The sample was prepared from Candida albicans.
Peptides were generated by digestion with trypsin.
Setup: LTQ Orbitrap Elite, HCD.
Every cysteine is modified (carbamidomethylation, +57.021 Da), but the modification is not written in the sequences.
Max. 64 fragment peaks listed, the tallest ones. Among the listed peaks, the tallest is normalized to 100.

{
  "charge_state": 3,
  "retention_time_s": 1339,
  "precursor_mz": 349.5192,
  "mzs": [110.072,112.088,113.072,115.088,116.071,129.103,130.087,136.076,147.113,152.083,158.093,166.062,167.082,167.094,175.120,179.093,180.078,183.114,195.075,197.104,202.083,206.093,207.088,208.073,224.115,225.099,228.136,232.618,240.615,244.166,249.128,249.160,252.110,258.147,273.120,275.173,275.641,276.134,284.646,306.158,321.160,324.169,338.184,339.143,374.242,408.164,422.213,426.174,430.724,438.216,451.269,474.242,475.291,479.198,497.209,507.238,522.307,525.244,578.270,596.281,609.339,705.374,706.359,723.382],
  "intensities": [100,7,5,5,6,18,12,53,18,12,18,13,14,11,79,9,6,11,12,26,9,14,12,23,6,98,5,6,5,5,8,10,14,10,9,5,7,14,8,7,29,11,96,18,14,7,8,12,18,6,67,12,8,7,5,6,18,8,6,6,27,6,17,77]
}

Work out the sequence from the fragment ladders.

The precursor at m/z 349.5192 with charge 3+ has a neutral mass of 1045.536 Da.

y series, reading in from the C-terminus, initial value water plus a proton (19.018):
y1 175.120: +156.102 = R
y2 338.184: +163.064 = Y
y3 451.269: +113.085 = L/I
y4 522.307: +71.038 = A
y5 609.339: +87.032 = S
y6 723.382: +114.043 = N
Subtract the last y ion from the whole peptide (MH+): 323.16 = a gap, left open

In the b series, reading runs from the N-terminus and begins at a proton (1.007):
b(n) 324.169: +323.162 = a gap, left open
b(n) 438.216: +114.047 = N
b(n) 525.244: +87.028 = S
b(n) 596.281: +71.037 = A
Between the last b ion and the whole peptide (MH+ - H2O): 432.25 = a gap, left open

That gives <323.162>NSALYR; these steps do not settle the rest. L stands for leucine or isoleucine, which have the same mass.

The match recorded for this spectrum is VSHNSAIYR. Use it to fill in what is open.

- VSH: calculated 323.159, observed 323.162
The whole peptide comes to 1045.530 Da, against 1045.536 measured.

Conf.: 0.99
Peak assignments:
110.07	imm. H
112.09	imm. R-NH3
136.08	imm. Y
158.09	y1-NH3
175.12	y1
197.10	int(SH-CO)
202.08	int(NS)
207.09	int(SH-H2O)
224.12	int(HN-CO)
225.10	int(SH)
252.11	int(HN)
273.12	int(NSA)
306.16	b3-H2O
321.16	y2-NH3
324.17	b3
338.18	y2
339.14	int(SHN)
422.21	y7-NH3^2
426.17	int(SHNS)
430.72	y7^2
438.22	b4
451.27	y3
474.24	y8^2
507.24	b5-H2O
522.31	y4
525.24	b5
578.27	b6-H2O
596.28	b6
609.34	y5
705.37	y6-H2O
706.36	y6-NH3
723.38	y6